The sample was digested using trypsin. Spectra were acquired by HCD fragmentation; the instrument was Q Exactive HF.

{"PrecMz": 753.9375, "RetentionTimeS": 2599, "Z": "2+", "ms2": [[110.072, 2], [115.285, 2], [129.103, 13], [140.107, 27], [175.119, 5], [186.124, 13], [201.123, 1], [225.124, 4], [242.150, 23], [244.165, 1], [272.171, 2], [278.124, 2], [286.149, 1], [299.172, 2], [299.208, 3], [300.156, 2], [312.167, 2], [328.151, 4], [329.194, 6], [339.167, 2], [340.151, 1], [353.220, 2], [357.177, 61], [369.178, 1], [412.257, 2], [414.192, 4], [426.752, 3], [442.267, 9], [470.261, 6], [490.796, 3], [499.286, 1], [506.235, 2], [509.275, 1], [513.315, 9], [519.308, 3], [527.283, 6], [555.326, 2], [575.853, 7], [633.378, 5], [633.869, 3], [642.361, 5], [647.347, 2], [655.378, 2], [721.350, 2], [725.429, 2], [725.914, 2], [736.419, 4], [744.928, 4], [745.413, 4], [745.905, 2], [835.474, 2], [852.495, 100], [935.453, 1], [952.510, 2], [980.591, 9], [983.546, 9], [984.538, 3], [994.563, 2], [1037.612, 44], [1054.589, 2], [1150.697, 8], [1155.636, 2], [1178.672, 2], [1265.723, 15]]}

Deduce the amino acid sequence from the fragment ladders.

Since the precursor at m/z 753.9375 has charge 2+, its neutral mass is 1505.860 Da.

Stepping through the y ions from the C-terminus, beginning from water plus a proton (19.018):
y1 175.119: +156.101 = R
y2 272.171: +97.052 = P
y3 329.194: +57.023 = G
y ion 513.315: +184.121 = maybe A + L/I; order not shown
y ion 642.361: +129.046 = E
y ion 852.495: +210.134 = maybe L/I + P; order not shown
y ion 980.591: +128.096 = K
y ion 1037.612: +57.021 = G
y ion 1150.697: +113.085 = L/I
y ion 1265.723: +115.026 = D
How far from the last y ion to MH+? 241.14 = maybe L/I + Q; order not shown

Starting from a proton (1.007), the b series reads from the N-terminus:
b2 242.150: +241.143 = maybe L/I + Q; order not shown
b3 357.177: +115.027 = D
b4 470.261: +113.084 = L/I
b5 527.283: +57.022 = G
b6 655.378: +128.095 = K
b ion 994.563: +339.185 = an unread stretch
b ion 1178.672: +184.109 = maybe A + L/I; order not shown
Last b ion to MH+ minus water: 310.19 = an unread stretch

From these steps alone: [gap 241.143]DLGK[gap 210.134]E[gap 184.109]GPR. Read L as L or I.

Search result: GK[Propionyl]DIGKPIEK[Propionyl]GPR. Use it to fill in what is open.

The gap of 241.143 is GK[Propionyl], calculated 241.143.
The gap of 210.134 is PI, calculated 210.137.
The gap of 184.109 is K[Propionyl], calculated 184.121.
Whole peptide: calculated 1505.857 Da, measured 1505.860.

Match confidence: probable, 90%
Matched peaks: y1 at 175.12, internal-GK at 186.12, b2-NH3 at 225.12, b2 at 242.15, y2 at 272.17, internal-IGK at 299.21, internal-K[Propionyl]D at 300.16, y3-NH3 at 312.17, y3 at 329.19, b3-H2O at 339.17, b3-NH3 at 340.15, b3 at 357.18, y7^2+ at 426.75, a4 at 442.27, b4 at 470.26, y8^2+ at 490.80, a5 at 499.29, b5-H2O at 509.28, y4 at 513.32, y9^2+ at 519.31, b5 at 527.28, y10^2+ at 575.85, y5 at 642.36, b6 at 655.38, y12^2+ at 725.43, prec-H2O^2+ at 744.93, y7-NH3 at 835.47, y7 at 852.50, y8 at 980.59, b9 at 994.56, y9 at 1037.61, y10 at 1150.70, b10 at 1178.67, y11 at 1265.72